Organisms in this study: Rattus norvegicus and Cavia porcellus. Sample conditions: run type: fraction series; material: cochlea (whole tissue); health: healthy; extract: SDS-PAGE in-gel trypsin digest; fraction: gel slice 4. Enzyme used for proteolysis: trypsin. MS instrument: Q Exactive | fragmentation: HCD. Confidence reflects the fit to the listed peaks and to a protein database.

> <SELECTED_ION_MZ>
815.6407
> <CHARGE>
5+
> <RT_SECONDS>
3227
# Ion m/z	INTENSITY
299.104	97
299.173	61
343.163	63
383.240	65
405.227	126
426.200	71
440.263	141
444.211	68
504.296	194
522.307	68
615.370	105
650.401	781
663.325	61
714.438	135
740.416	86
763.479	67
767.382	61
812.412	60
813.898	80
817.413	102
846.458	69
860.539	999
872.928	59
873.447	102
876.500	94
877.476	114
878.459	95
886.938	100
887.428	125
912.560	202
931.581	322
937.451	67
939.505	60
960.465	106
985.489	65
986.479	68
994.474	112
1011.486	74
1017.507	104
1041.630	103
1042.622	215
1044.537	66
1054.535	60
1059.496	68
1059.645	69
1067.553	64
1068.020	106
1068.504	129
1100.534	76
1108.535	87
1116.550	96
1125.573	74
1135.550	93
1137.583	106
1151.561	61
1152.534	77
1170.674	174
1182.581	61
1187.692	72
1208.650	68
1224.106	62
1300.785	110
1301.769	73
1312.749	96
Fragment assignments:
mz,ion
383.240,y3 +HVK
440.263,y4 +G
650.401,y6 +PL
763.479,y7 +L
860.539,y8 +P
931.581,y9 +A
1059.645,y10 +Q
1187.692,y11 +Q
1300.785,y12 +L
343.163,b3 +DLN
444.211,b4 +T
937.451,b17++
1108.535,b20++ +VNE
1042.622,y10-NH3
1170.674,y11-NH3
426.200,b4-H2O
299.173,AQV internal
405.227,PLGH internal
504.296,PLGHV internal
Best candidate: DLNTFSATDLKDLSSHQVNEFLAQVLQQAPLPLGHVK
Match confidence: 0.90
Chemical formula: C182H289N49O57
Theoretical neutral mass: 4073.1222 Da
Share of listed intensity explained: 49%
Cleavages seen: 13 of 36
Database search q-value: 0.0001
Source protein: Leukotriene A(4) hydrolase (LTA4H, H0VMU9)
Organism: Cavia porcellus
Order not fixed by the main ion series: D1-N3, F5-Q17, V18-E20, F21-V25, P32-L33, H35-K37